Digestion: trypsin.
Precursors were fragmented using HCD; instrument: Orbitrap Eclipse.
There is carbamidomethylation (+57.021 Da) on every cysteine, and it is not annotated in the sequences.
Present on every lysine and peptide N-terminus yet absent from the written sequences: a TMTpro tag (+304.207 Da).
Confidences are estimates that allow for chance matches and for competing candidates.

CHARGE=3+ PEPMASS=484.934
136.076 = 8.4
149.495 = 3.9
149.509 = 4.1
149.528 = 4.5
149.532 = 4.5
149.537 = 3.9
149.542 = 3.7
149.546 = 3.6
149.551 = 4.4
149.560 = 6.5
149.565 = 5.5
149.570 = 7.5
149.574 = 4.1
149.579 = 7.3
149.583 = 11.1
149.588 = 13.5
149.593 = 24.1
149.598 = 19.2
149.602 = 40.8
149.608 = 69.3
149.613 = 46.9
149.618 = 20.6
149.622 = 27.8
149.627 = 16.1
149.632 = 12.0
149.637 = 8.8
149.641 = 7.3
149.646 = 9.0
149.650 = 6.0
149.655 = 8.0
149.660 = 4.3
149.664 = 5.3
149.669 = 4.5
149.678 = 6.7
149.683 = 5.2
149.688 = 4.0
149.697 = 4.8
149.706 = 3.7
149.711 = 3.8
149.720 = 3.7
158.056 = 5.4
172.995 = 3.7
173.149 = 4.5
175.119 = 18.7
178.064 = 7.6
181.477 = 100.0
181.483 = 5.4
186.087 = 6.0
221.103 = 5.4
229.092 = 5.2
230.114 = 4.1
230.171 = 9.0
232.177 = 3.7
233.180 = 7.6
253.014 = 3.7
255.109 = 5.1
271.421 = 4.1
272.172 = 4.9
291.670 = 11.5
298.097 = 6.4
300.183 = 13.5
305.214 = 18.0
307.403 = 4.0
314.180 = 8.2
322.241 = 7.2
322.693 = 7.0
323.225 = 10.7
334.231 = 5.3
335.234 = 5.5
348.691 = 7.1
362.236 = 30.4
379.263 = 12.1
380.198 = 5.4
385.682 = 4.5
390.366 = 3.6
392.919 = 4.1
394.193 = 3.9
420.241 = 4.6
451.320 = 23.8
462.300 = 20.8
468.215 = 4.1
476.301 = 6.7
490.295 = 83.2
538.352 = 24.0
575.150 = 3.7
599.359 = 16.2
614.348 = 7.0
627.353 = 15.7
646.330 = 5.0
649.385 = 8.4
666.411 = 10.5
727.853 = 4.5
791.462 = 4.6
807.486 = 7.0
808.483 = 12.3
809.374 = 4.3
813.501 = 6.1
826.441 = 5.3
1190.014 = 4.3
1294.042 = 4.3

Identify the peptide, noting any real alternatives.
GQHCQSK, very high

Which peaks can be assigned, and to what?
{"whole tag": 305.214, "b3²⁺": 314.180, "b1": 362.236, "b4-NH3²⁺": 385.682, "b4²⁺": 394.193, "y1": 451.320, "a2": 462.300, "b2": 490.295, "y2": 538.352, "a3": 599.359, "b3": 627.353, "y3-NH3": 649.385, "y3": 666.411, "y4": 826.441}

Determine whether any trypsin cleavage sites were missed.
None present.

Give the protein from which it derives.
Tetratricopeptide repeat protein 1 (Ttc1, Q91Z38, Mus musculus), residues 38 to 44.